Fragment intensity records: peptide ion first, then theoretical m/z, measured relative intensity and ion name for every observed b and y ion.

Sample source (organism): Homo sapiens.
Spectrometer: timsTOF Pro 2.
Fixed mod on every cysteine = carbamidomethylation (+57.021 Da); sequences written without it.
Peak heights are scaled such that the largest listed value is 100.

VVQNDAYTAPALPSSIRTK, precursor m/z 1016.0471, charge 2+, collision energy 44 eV
556.273 36 <b5>
604.378 42 <y5>
788.462 40 <y7>
790.373 38 <b7>
891.421 24 <b8>
962.458 37 <b9>
972.584 20 <y9>
1069.636 100 <y10>
1130.548 16 <b11>
1241.721 21 <y12>
1243.632 28 <b12>
1404.785 9 <y13>
1475.822 32 <y14>

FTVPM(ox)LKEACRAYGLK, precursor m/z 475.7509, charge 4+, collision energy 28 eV
469.747 79 <y8(2+)>
551.319 33 <y5>
598.316 59 <y10(2+)>
654.858 100 <y11(2+)>
707.420 57 <y6>
710.857 89 <b12(2+)>
728.376 84 <y12(2+)>
776.902 57 <y13(2+)>
792.389 50 <b13(2+)>
867.451 68 <y7>
938.488 43 <y8>
1067.530 69 <y9>
1195.625 52 <y10>

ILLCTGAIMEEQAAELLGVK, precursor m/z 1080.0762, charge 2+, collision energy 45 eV
340.259 100 <b3>
500.290 83 <b4>
529.371 98 <y5>
658.413 39 <y6>
729.396 35 <b7>
842.480 68 <b8>
1057.589 84 <y10>
1102.563 72 <b10>
1186.631 52 <y11>
1317.672 57 <y12>
1501.739 33 <b14>
1558.815 37 <y15>

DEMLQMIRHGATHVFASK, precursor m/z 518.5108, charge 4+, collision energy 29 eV
305.182 67 <y3>
452.250 61 <y4>
489.201 66 <b4>
641.805 100 <b11(2+)>
692.329 52 <b12(2+)>
727.888 56 <y13(2+)>
789.425 61 <y7>
791.917 59 <y14(2+)>
848.459 48 <y15(2+)>
917.484 35 <y9>
1017.486 30 <b8>

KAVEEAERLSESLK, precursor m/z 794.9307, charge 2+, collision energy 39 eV
260.197 100 <y2>
347.229 95 <y3>
757.373 60 <b7>
1161.611 89 <y10>
1460.759 56 <y13>

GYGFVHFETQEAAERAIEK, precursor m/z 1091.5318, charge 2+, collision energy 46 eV
616.378 100 <y5>
661.309 77 <b6>
937.420 44 <b8>
1038.468 62 <b9>
1374.686 27 <y12>

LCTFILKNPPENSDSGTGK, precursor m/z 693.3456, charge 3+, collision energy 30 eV
274.122 61 <b2>
362.203 31 <y4>
375.170 30 <b3>
438.754 15 <b7(2+)>
449.235 31 <y5>
495.776 31 <b8(2+)>
496.220 27 <y10(2+)>
522.238 13 <b4>
544.302 30 <b9(2+)>
544.746 100 <y11(2+)>
564.262 23 <y6>
601.768 26 <y12(2+)>
635.322 24 <b5>
651.294 21 <y7>
657.350 31 <b11(2+)>
665.815 55 <y13(2+)>
714.371 21 <b12(2+)>
722.357 46 <y14(2+)>
748.406 31 <b6>
765.337 21 <y8>
778.899 47 <y15(2+)>
852.434 27 <y16(2+)>
858.917 37 <b15(2+)>
876.501 23 <b7>
894.380 18 <y9>
902.957 79 <y17(2+)>
982.973 15 <y18(2+)>
990.544 27 <b8>
991.433 35 <y10>
1087.597 9 <b9>
1088.485 34 <y11>
1202.528 13 <y12>
1313.692 15 <b11>
1330.623 2 <y13>

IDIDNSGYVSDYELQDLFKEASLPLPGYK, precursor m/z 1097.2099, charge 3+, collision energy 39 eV
457.229 100 <b4>
464.250 86 <y4>
658.304 78 <b6>
674.387 86 <y6>
675.377 91 <y12(2+)>
715.326 80 <b7>
878.389 19 <b8>
910.004 85 <y16(2+)>
945.540 46 <y9>
1108.523 73 <b19(2+)>
1113.570 71 <y19(2+)>
1157.086 69 <y20(2+)>
1179.516 20 <b11>
1206.620 65 <y21(2+)>
1288.152 26 <y22(2+)>
1308.621 88 <b23(2+)>
1413.690 46 <b25(2+)>
1471.622 54 <b13>
1474.714 77 <y26(2+)>